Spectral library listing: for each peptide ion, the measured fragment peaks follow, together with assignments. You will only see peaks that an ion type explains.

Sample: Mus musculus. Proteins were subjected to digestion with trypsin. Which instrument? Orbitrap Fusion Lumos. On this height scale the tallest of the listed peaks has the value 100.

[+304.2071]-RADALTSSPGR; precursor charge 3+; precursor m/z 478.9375
112.087  20 "Imm-R-NH3"
155.081  16 "internal-PG"
158.092  35 "y1-NH3"
175.118  96 "y1"
305.214  48 "intact tag"
312.166  97 "y3-NH3"
329.192  39 "y3"
416.224  18 "y4"
503.256  45 "y5"
604.303  61 "y6"
630.352  45 "b3-NH3"
647.378  100 "b3"
701.388  33 "b4-NH3"
717.387  31 "y7"
788.423  91 "y8"
903.451  23 "y9"
974.486  53 "y10"
1434.796  32 "precursor"
Confidence: 0.99

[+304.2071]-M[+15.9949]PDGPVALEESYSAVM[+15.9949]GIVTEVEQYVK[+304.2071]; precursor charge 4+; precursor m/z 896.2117
136.075  24 "Imm-Y"
243.133  9 "internal-LE"
305.214  15 "intact tag"
318.147  10 "internal-AVM[+15.9949]"
451.319  100 "y1"
452.249  45 "b1"
550.387  56 "y2"
664.328  14 "b3"
713.450  27 "y3"
721.348  41 "b4"
818.401  18 "b5"
824.481  8 "y4-NH3"
841.507  11 "y4"
889.475  18 "a6"
917.469  53 "b6"
924.505  9 "b7-CH4SO"
970.549  11 "y5"
988.505  74 "b7"
1101.587  26 "b8"
1299.709  7 "y8"
Confidence: 0.99

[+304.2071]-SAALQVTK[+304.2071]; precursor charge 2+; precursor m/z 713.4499
305.214  79 "intact tag"
392.246  48 "b1"
451.320  62 "y1"
463.283  52 "b2"
534.320  100 "b3"
552.367  45 "y2"
647.404  66 "b4"
651.436  33 "y3"
775.463  87 "b5"
874.531  35 "b6"
Confidence: 0.99

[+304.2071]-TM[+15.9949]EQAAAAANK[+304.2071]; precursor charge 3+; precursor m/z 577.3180
115.086  6 "internal-AA-CO"
143.081  11 "internal-AA"
240.097  11 "internal-EQ-H2O"
258.108  10 "internal-EQ"
305.214  36 "intact tag"
406.261  27 "b1"
451.319  44 "y1"
489.298  7 "b2-CH4SO"
535.286  35 "b2-H2O"
548.335  10 "y2-NH3"
553.297  79 "b2"
565.362  42 "y2"
618.341  21 "b3-CH4SO"
636.399  35 "y3"
654.344  7 "a3"
682.339  88 "b3"
707.436  19 "y4"
746.399  26 "b4-CH4SO"
778.473  10 "y5"
782.402  9 "a4"
792.387  18 "b4-H2O"
810.397  98 "b4"
817.436  8 "b5-CH4SO"
881.434  100 "b5"
952.471  8 "b6"
Confidence: 0.99